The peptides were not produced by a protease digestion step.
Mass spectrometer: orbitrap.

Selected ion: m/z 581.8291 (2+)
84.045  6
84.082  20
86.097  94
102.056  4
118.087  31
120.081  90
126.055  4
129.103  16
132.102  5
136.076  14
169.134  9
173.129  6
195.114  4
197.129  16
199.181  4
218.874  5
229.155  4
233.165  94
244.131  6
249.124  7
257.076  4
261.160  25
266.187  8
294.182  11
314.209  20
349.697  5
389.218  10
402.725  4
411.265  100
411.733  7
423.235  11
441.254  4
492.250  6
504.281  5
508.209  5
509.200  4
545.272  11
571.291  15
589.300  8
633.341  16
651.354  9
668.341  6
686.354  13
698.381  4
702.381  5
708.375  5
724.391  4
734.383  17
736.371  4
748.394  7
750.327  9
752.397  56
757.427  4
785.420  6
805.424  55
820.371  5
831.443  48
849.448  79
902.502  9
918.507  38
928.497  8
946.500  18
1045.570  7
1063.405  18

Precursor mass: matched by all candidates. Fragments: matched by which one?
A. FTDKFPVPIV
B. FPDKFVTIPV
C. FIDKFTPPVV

FIDKFTPPVV (C). Matched b and y ions by option: 5 for A, 3 for B and 11 for C.

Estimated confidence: secure, 99%
Explained peaks: 118.087: y1, 314.209: y3, 411.265: y4, 902.502: y8, 261.160: b2, 504.281: b4, 651.354: b5, 752.397: b6, 849.448: b7, 946.500: b8, 1045.570: b9, 633.341: b5-H2O, 734.383: b6-H2O, 831.443: b7-H2O, 928.497: b8-H2O, 233.165: a2, 918.507: a8, 169.134: internal PV-CO, 195.114: internal PP, 197.129: internal PV, 244.131: internal DK, 249.124: internal FT, 294.182: internal PPV, 492.250: internal DKFT, 84.082: immonium K-NH3, 86.097: immonium L/I, 120.081: immonium F